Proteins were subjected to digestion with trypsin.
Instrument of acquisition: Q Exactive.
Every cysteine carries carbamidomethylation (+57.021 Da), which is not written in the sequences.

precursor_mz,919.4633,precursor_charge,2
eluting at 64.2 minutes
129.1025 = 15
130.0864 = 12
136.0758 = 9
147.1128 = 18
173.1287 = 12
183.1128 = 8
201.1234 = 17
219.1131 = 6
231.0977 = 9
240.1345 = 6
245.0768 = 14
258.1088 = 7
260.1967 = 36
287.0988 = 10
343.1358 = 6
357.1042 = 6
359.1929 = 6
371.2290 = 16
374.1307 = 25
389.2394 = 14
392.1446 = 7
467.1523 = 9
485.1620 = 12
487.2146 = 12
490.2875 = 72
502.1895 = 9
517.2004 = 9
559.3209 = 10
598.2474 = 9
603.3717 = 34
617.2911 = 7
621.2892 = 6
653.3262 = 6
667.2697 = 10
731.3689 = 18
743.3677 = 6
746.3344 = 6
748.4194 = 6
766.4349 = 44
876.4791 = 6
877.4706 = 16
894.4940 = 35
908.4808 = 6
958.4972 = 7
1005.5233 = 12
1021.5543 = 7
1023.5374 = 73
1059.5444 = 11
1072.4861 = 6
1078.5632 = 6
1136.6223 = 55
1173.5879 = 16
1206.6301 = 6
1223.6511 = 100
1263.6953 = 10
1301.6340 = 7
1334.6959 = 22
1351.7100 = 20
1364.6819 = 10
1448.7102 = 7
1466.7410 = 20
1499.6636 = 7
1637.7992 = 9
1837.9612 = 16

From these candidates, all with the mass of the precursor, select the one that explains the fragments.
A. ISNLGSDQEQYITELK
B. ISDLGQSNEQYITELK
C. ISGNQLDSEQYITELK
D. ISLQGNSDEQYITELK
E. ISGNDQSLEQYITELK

Option: E; peptide: ISGNDQSLEQYITELK.

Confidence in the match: 0.99
Identified fragments:
mz,ion
129.1025,y1-H2O
130.0864,y1-NH3
136.0758,Imm-Y
147.1128,y1
173.1287,a2
183.1128,b2-H2O
201.1234,b2
231.0977,int TE
240.1345,b3-H2O
258.1088,int EQ
260.1967,y2
287.0988,int GND
371.2290,y3-H2O
374.1307,int SGND
389.2394,y3
487.2146,b5
490.2875,y4
598.2474,b6-NH3
603.3717,y5
748.4194,y6-H2O
766.4349,y6
876.4791,y7-H2O
877.4706,y7-NH3
894.4940,y7
1005.5233,y8-H2O
1023.5374,y8
1072.4861,b10
1136.6223,y9
1206.6301,y10-NH3
1223.6511,y10
1334.6959,y11-NH3
1351.7100,y11
1466.7410,y12
1637.7992,y14